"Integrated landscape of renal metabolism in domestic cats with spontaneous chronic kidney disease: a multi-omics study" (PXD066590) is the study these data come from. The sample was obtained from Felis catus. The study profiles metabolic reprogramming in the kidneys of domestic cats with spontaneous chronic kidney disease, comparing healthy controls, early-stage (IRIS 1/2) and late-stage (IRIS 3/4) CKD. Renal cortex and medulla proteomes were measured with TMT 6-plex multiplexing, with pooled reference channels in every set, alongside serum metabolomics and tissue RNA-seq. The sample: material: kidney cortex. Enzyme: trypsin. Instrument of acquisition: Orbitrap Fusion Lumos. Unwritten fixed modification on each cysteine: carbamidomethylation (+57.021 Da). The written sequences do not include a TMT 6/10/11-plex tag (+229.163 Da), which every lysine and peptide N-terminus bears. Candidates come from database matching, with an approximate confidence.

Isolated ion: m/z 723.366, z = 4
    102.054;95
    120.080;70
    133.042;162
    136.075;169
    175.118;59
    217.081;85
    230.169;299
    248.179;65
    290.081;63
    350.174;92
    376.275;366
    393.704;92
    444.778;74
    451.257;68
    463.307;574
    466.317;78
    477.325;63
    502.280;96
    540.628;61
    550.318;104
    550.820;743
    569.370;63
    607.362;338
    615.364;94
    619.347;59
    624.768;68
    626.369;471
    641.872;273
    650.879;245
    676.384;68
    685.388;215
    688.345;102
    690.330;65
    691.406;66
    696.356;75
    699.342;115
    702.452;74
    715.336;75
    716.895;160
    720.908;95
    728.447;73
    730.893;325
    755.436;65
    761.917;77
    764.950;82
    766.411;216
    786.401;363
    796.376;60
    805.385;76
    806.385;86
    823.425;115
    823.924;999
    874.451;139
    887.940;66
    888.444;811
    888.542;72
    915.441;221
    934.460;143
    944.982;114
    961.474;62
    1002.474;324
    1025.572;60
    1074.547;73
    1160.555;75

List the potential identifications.
KDVSPDLSCADELSECYSK, almost certain, 99%

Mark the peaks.
376.275,y1 +K
463.307,y2 +S
626.369,y3 +Y
786.401,y4 +C
393.704,y4^2+
915.441,y5 +E
1002.474,y6 +S
702.452,b2 +KD
444.778,b4^2+ +VS
550.820,b6^2+ +PD
607.362,b7^2+ +L
650.879,b8^2+ +S
730.893,b9^2+ +C
766.411,b10^2+ +A
823.924,b11^2+ +D
888.444,b12^2+ +E
944.982,b13^2+ +L
641.872,b8-H2O^2+
217.081,int(SE)
290.081,int(EC)
102.054,imm(E)
133.042,imm(C(cam))
136.075,imm(Y)
230.169,tag ion

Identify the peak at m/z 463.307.
m/z 463.307 = y2; the last 2 residues (SK), charge 1+.

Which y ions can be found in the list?
y1, y2, y3, y4, y5 and y6.

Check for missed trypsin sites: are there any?
Cleavage was missed after K1, for a total of 1.

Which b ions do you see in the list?
b2, b4, b6, b7, b8, b9, b10, b11, b12 and b13.